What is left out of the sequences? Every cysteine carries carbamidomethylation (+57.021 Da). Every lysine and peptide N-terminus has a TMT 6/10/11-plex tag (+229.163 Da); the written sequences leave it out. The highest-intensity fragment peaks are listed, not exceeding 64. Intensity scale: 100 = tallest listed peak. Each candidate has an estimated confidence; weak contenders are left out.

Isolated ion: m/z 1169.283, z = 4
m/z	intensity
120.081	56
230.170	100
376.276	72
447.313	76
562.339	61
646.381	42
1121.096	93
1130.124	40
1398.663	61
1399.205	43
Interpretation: YGPVS[Phospho]VADTTGSGAADAKDDDDIDLFGSDDEEESEDAK
Estimated probability: 35%
Also possible: YGPVSVADTTGS[Phospho]GAADAKDDDDIDLFGSDDEEESEDAK (5%); YGPVSVADTTGSGAADAKDDDDIDLFGS[Phospho]DDEEESEDAK (5%); YGPVSVADTTGSGAADAKDDDDIDLFGSDDEEES[Phospho]EDAK (5%); something else (50%)
Same sequence; the site is what is uncertain.
Measured neutral mass: 4673.103 Da
Annotated peaks under the best match:
120.081	56	imm F
230.170	100	intact tag
376.276	72	y1
447.313	76	y2
562.339	61	y3
646.381	42	b4
1121.096	93	none
1130.124	40	none
1398.663	61	none
1399.205	43	none

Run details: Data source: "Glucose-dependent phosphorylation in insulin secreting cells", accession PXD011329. The sample comes from Rattus norvegicus. Peptides were generated by digestion with trypsin. Run on LTQ Orbitrap Elite.